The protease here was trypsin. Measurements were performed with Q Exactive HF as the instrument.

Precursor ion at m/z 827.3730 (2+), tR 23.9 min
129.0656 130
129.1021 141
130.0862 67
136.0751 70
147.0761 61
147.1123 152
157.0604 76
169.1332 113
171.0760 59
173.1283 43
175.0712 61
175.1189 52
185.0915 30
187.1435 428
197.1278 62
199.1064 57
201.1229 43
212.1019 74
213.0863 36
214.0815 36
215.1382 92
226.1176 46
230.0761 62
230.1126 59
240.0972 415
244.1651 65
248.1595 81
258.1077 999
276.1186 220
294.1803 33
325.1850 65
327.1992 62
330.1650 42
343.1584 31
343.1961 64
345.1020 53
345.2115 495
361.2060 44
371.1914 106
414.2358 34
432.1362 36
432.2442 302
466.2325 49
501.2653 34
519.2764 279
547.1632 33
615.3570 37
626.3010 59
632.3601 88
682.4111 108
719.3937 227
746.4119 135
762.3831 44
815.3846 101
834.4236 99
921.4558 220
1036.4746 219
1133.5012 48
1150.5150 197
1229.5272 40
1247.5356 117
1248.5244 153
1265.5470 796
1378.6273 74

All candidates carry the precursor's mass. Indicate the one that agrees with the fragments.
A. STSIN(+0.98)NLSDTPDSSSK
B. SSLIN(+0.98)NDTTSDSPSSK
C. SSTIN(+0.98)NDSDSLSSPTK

(C)
Tally of matched b and y ions: 6 for A, 2 for B and 15 for C.

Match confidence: 98%
Peak labels:
y(1) 147.1123
y(2) 248.1595
y(3) 345.2115
y(4) 432.2442
y(5) 519.2764
y(6) 632.3601
y(7) 719.3937
y(8) 834.4236
y(9) 921.4558
y(10) 1036.4746
y(11) 1150.5150
y(12) 1265.5470
y(13) 1378.6273
b(2) 175.0712
b(3) 276.1186
y(1)-H2O 129.1021
y(1)-NH3 130.0862
y(3)-H2O 327.1992
y(4)-H2O 414.2358
y(5)-H2O 501.2653
y(11)-NH3 1133.5012
y(12)-H2O 1247.5356
y(12)-NH3 1248.5244
b(2)-H2O 157.0604
b(3)-H2O 258.1077
b(4)-H2O 371.1914
a(2) 147.0761
int SL-CO 173.1283
int SP 185.0915
int TI-CO 187.1435
int TI-H2O 197.1278
int PT 199.1064
int SL 201.1229
int TI 215.1382
int N(+0.98)N 230.0761
int TIN(+0.98) 330.1650
int IN(+0.98)N 343.1584
int N(+0.98)ND 345.1020
int N(+0.98)NDS 432.1362